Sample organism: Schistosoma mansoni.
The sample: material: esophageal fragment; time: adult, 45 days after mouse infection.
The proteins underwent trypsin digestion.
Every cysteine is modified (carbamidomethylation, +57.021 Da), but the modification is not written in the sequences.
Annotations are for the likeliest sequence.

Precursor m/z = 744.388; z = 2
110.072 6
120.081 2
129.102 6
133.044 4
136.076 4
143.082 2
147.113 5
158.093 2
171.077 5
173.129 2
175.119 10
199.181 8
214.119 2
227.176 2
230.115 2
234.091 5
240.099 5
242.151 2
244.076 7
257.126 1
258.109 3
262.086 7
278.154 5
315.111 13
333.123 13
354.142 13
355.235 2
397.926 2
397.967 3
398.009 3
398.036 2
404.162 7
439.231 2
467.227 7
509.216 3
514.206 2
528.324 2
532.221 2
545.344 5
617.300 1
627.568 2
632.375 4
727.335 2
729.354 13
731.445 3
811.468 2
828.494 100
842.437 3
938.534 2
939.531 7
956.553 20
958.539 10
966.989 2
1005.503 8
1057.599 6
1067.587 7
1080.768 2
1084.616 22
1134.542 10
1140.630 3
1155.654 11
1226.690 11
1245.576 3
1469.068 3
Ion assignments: a1 at 133.04, internal AA at 143.08, y1-NH3 at 158.09, y1 at 175.12, a2 at 234.09, b2-H2O at 244.08, internal QQ at 257.13, b2 at 262.09, b3-H2O at 315.11, b3 at 333.12, b4 at 404.16, b5-H2O at 514.21, b5 at 532.22, y5 at 545.34, y6 at 632.38, y7 at 731.45, y8-NH3 at 811.47, y8 at 828.49, y9-H2O at 938.53, y9-NH3 at 939.53, y9 at 956.55, y10-NH3 at 1067.59, y10 at 1084.62, y11 at 1155.65, y12 at 1226.69
What it could be:
1) CTAAQQPVSGVLTR | 99%
Molecular formula: C61H106N20O21S
Calculated mass: 1486.7562 Da
Intensity explained: 62%
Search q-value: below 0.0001
Protein's organism: Schistosoma mansoni